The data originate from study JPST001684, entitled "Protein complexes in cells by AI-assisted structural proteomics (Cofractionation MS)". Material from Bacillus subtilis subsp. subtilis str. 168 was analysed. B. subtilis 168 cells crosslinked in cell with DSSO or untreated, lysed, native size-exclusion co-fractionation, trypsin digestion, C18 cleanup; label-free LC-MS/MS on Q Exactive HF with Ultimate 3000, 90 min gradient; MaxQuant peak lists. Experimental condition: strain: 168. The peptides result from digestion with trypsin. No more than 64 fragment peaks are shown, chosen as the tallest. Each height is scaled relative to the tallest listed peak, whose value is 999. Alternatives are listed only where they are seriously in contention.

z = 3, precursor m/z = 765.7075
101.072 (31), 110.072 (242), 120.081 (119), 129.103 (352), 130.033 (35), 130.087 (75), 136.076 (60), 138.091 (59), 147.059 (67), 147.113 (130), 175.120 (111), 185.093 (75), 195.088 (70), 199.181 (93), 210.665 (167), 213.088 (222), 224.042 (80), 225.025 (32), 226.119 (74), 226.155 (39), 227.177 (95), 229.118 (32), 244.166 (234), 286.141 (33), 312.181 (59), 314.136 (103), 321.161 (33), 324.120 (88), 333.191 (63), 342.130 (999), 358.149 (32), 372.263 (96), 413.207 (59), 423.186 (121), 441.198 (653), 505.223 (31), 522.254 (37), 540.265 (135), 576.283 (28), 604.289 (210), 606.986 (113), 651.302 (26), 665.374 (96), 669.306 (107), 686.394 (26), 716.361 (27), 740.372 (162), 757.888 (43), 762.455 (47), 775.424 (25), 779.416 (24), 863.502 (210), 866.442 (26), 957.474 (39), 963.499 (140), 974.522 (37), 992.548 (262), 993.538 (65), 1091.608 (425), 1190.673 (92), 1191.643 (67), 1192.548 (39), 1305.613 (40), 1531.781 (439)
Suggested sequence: HGYFVPQQFNNPSNPE(me)IHR [70%]
Measured neutral mass: 2294.101 Da
Peak identities:
mz,ion
101.072,immonium Q
110.072,immonium H
120.081,immonium F
136.076,immonium Y
175.120,y(1)
195.088,b(2)
312.181,y(2)
333.191,y(5)^2
358.149,b(3)
505.223,b(4)
604.289,b(5)
665.374,y(5)
779.416,y(6)
866.442,y(7)
957.474,b(8)
963.499,y(8)